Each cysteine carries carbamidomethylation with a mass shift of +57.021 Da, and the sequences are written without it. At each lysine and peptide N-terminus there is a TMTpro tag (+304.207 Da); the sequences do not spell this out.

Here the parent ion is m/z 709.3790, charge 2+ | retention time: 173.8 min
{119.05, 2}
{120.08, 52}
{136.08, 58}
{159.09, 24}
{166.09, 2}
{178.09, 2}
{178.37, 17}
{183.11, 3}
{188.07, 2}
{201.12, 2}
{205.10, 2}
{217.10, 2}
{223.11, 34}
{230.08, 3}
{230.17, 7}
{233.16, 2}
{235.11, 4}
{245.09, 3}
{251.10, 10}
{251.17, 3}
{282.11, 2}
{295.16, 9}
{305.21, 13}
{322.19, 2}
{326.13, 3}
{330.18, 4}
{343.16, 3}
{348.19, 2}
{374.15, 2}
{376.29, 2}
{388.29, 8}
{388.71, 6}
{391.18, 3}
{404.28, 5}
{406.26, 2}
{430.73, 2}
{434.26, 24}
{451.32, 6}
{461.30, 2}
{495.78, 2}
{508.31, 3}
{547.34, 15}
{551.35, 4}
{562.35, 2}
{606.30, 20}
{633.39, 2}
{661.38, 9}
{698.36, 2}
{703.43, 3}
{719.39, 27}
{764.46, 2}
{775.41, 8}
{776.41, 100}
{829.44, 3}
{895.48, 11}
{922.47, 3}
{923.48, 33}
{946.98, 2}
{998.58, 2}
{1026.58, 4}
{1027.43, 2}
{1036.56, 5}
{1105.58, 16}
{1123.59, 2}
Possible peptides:
- ELNDFISYL	near certain, 99%
Formula: C60[13C]7H101N11[15N]2O20
Species: Mus musculus
Specificity: one end was not made by the enzyme
Residues whose order the peaks leave open: Y8-L9
Fragment annotation:
  776.41 b4
  136.08 imm(Y)
  120.08 imm(F)
  223.11 SY-CO internal
  923.48 b5
  434.26 b1
  1105.58 b7-H2O
  547.34 b2
  305.21 cleaved tag
  895.48 a5
  251.10 SY internal
  661.38 b3
  295.16 y2
  1036.56 b6
  330.18 FIS-H2O internal
  230.08 ND internal
  183.11 IS-H2O internal
  343.16 LND internal
  406.26 a1
  633.39 a3
  1123.59 b7
  201.12 IS internal
  348.19 FIS internal

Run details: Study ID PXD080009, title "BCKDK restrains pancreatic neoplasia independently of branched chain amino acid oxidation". organism=Mus musculus. Experimental condition: material: pancreas tissue; extract: phosphopeptide enrichment (Fe-NTA). The peptides result from digestion with trypsin. Acquisition: HCD on Orbitrap Fusion Lumos.